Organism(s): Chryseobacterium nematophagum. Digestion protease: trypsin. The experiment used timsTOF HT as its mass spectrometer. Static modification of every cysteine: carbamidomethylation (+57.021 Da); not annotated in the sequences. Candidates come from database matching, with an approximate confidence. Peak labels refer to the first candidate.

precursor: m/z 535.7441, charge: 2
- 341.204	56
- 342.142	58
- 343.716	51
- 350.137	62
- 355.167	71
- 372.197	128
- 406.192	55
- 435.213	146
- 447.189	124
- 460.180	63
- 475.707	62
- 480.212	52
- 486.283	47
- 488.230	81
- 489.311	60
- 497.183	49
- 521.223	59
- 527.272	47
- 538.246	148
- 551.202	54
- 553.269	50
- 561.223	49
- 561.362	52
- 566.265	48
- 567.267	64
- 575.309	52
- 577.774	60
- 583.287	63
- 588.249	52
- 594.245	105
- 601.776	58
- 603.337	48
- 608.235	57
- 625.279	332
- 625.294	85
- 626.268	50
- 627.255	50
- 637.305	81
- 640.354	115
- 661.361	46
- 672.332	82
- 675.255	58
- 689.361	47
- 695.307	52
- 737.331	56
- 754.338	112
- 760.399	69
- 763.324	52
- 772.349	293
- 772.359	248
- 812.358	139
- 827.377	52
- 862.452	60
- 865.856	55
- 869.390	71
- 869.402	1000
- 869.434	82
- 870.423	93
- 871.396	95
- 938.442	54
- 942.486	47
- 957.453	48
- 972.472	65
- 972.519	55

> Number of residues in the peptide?
Residue count: 9.

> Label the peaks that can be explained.
350.137 int FSD
406.192 y3-NH3
435.213 y7++
447.189 int PFSD
521.223 y4-NH3
538.246 y4
625.279 y5
754.338 y6-H2O
772.349 y6
869.402 y7

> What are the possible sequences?
SNPFSDFEK (99%)